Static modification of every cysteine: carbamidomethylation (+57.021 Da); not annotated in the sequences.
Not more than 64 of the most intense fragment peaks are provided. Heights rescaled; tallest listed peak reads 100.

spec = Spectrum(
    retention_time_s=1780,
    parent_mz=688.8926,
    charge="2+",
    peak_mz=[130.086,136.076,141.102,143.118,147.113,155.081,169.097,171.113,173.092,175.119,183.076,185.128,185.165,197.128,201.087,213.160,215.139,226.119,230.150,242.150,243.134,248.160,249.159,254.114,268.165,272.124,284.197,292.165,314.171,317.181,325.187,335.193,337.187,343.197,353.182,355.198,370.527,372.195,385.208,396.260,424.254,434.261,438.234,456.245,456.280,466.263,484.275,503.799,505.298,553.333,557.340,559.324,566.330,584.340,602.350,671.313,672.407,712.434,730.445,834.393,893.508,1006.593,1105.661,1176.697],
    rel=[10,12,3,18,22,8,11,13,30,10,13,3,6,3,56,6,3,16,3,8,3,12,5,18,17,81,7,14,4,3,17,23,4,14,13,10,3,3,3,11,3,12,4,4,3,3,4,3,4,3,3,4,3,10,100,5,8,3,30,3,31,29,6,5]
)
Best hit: EAAVLYKPAVSTK - high, 99%
Theoretical neutral mass: 1375.7711 Da
Mass error: -0.3 ppm
Explained intensity: 84%
Protein match: Titin (TTN, Q8WZ42)
Taxon: Homo sapiens
Neutral mass: 1375.771 Da
Residues the ladder does not order: E1-A2
Ions assigned: 147.113 = y1, 248.160 = y2, 335.193 = y3, 434.261 = y4, 505.298 = y5, 602.350 = y6, 730.445 = y7, 893.508 = y8, 1006.593 = y9, 503.799 = y9²⁺, 1105.661 = y10, 553.333 = y10²⁺, 1176.697 = y11, 201.087 = b2, 272.124 = b3, 484.275 = b5, 130.086 = y1-NH3, 230.150 = y2-H2O, 317.181 = y3-H2O, 584.340 = y6-H2O, 712.434 = y7-H2O, 183.076 = b2-H2O, 254.114 = b3-H2O, 353.182 = b4-H2O, 466.263 = b5-H2O, 173.092 = a2, 456.280 = a5, 141.102 = int. PA-CO, 143.118 = int. AV-CO, 169.097 = int. PA, 171.113 = int. AV, 185.165 = int. VL-CO, 213.160 = int. VL, 242.150 = int. AAV, 268.165 = int. PAV, 284.197 = int. AVL, 292.165 = int. YK, 355.198 = int. PAVS, 396.260 = int. KPAV, 456.245 = int. PAVST, 136.076 = imm Y

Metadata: Derived from Homo sapiens. Sample details: clinical group: histologically normal; time: fetal; material: heart; extract: SDS-PAGE gel protein fractionation; method: gel fractionation, LTQ Orbitrap Velos; fraction: 01. Enzyme used for proteolysis: trypsin. How were the ions fragmented? By HCD.